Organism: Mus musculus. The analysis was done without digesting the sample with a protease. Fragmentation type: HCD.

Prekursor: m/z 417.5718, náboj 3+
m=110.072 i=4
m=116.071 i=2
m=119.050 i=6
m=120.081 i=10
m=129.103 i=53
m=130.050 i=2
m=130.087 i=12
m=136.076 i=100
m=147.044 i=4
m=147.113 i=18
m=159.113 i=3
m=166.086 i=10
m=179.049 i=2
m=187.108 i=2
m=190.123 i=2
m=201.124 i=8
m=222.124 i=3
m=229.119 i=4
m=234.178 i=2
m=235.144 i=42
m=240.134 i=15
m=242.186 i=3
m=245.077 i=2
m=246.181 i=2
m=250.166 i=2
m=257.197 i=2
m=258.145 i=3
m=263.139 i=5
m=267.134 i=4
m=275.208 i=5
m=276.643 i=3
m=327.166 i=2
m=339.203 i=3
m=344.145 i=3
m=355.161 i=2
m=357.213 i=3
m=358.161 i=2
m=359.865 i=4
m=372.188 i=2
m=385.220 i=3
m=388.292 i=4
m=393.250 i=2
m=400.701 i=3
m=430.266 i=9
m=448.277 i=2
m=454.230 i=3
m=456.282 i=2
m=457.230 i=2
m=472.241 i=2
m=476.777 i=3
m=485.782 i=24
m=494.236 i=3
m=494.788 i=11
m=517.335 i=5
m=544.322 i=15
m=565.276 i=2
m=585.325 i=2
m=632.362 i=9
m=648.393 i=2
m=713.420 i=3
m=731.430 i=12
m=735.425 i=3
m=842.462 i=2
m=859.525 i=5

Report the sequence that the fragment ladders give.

The precursor appears at m/z 417.5718 with charge 3+; its neutral mass is 1249.694 Da.

y ions in order from the C-terminus, measured from water plus a proton (19.018):
y1 147.113: +128.095 = K
y2 275.208: +128.095 = K
y3 388.292: +113.084 = L/I
y4 517.335: +129.043 = E
y5 632.362: +115.027 = D
y6 731.430: +99.068 = V
y7 859.525: +128.095 = K
Taking the last y ion from MH+ leaves 391.18 = a stretch of undetermined residues

These singly charged ions give only part of the sequence: <391.18>KVDELKK. Any L could be I.

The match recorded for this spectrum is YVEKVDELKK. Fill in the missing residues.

The gap of 391.18 is YVE, calculated 391.174.
Peptide mass: 1249.692 Da (calculated).

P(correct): 99%
Peak identities: 136.08 (Imm-Y), 129.10 (y1-H2O), 235.14 (a2), 485.78 (y8-H2O^2), 147.11 (y1), 240.13 (int(EK-H2O)), 544.32 (y9^2), 731.43 (y6), 130.09 (y1-NH3), 494.79 (y8^2), 430.27 (y7^2), 632.36 (y5), 201.12 (int(VE-CO)), 263.14 (b2), 859.53 (y7), 275.21 (y2), 517.34 (y4), 229.12 (int(VE)), 388.29 (y3), 242.19 (int(LK)), 344.15 (int(VDE)), 357.21 (y6-H2O^2), 258.15 (int(EK)), 713.42 (y6-H2O), 250.17 (y4-H2O^2), 257.20 (y2-H2O), 245.08 (int(DE)), 457.23 (int(VDEL)), 472.24 (int(EKVD)), 456.28 (int(VEKV)), 358.16 (int(DEL))